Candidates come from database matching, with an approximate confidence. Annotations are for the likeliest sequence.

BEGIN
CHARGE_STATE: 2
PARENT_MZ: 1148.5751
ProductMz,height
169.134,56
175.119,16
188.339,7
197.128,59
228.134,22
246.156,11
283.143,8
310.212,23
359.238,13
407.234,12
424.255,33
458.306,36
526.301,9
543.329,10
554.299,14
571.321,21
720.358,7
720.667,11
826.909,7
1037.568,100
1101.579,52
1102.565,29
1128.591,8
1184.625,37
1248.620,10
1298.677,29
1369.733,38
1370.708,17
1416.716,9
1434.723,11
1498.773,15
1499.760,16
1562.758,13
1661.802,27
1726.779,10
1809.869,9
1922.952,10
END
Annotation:
175.119: y1 +R
246.156: y2 +A
359.238: y3 +I
458.306: y4 +V
720.358: y6 +M[Oxidation]D
1101.579: y10
1248.620: y11 +F
1562.758: y14 +EAN
197.128: b2 +PV
310.212: b3 +L
424.255: b4 +N
571.321: b5 +F
1037.568: y10-CH4SO
1298.677: y12-CH4SO
407.234: b4-NH3
554.299: b5-NH3
169.134: a2
543.329: a5
228.134: internal-LN
Top candidate: PVLNFYEANFPANVM[Oxidation]DVIAR [99%]
Theoretical neutral mass: 2295.1358 Da
Precursor mass error: -0.1 ppm
Cleavages seen: 12 of 19
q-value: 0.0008
Species: Homo sapiens
Neutral mass: 2295.136 Da

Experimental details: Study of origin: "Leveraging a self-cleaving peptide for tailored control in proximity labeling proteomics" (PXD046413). The sample was prepared from Homo sapiens. The sample: material: cells; extract: streptavidin pull-down of biotinylated proteins. The digestion used trypsin. Acquired on Q Exactive HF. Charge deconvolution was applied to those fragments whose charge was readable.